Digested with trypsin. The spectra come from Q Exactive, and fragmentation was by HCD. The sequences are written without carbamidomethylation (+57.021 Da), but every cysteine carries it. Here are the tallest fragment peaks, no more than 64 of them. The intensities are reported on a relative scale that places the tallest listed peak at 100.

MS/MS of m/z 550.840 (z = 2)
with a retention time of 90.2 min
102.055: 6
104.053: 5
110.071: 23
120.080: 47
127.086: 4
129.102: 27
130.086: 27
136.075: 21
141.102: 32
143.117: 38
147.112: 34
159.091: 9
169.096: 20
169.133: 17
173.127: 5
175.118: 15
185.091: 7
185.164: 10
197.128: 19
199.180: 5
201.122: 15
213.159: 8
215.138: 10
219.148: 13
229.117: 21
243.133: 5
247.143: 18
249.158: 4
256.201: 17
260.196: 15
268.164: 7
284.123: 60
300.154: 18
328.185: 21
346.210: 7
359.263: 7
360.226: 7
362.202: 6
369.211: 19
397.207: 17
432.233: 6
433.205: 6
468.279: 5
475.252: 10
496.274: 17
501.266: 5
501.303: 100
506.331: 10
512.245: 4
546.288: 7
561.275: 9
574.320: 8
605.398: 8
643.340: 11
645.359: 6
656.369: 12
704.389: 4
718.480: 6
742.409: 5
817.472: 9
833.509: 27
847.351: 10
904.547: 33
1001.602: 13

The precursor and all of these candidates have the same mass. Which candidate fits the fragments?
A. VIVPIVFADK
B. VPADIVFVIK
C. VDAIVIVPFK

Option B. Number of matched b and y ions: 4 for A, 14 for B and 3 for C.

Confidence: confident
Marked peaks: imm. F at 120.080, y1-H2O at 129.102, y1-NH3 at 130.086, y1 at 147.112, a2 at 169.133, b2 at 197.128, y2 at 260.196, b3 at 268.164, int. PAD at 284.123, int. ADI at 300.154, int. DIV at 328.185, int. VFV at 346.210, y3 at 359.263, int. IVF at 360.226, int. PADI at 397.207, a5 at 468.279, int. DIVF at 475.252, b5 at 496.274, y9++ at 501.303, y4 at 506.331, y5 at 605.398, int. PADIVF at 643.340, y6 at 718.480, b7 at 742.409, y7 at 833.509, y8 at 904.547, y9 at 1001.602